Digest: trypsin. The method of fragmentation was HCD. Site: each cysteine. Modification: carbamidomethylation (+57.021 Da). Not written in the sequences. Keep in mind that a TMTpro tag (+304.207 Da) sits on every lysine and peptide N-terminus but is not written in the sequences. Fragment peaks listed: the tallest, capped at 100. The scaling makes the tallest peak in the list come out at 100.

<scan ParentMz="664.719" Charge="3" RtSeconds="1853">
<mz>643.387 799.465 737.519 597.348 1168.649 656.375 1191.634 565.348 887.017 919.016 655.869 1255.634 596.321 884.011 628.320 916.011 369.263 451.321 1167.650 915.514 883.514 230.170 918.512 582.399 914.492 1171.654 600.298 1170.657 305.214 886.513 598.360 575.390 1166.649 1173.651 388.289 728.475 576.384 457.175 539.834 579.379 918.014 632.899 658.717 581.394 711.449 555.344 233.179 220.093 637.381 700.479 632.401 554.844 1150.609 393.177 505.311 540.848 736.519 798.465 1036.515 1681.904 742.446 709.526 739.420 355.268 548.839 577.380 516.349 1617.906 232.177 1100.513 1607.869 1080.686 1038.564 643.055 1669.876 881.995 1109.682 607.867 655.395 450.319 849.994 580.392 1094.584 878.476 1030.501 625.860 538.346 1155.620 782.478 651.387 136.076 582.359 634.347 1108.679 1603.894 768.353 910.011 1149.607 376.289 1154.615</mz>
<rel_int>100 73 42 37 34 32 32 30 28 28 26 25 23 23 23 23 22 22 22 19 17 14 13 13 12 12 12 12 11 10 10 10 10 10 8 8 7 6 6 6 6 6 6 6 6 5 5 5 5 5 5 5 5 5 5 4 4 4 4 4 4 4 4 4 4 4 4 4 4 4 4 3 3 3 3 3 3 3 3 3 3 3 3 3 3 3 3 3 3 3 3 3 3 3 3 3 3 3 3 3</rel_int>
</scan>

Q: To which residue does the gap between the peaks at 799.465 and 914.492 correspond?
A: Between the peaks lies a gap of 115.027, matching asparagine (N) with deamidation, for which the residue mass is 115.027.

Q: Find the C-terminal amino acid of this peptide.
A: K = lysine.

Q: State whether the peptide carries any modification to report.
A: Yes. Mods: oxidation on M4 and deamidation on N5.

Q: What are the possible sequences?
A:
1. KPPM(+15.99)N(+0.98)GYQK, 0.95

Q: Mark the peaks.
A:
y1: 451.321
y2: 579.379
y3: 742.446
y4: 799.465
y5: 914.492
y8: 1255.634
y8++: 628.320
b1: 737.519
b1++: 369.263
b4++: 539.834
b5++: 597.348
b6++: 625.860
y7-CH4SO: 1094.584
y8-CH4SO: 1191.634
y8-CH4SO++: 596.321
a1: 709.526
p-CH4SO+++: 643.387
p-H2O+++: 658.717
internal PPM(+15.99)N(+0.98): 457.175
Imm-Y: 136.076
intact tag: 305.214

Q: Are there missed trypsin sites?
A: No missed sites.

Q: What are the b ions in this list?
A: b1, b4, b5 and b6.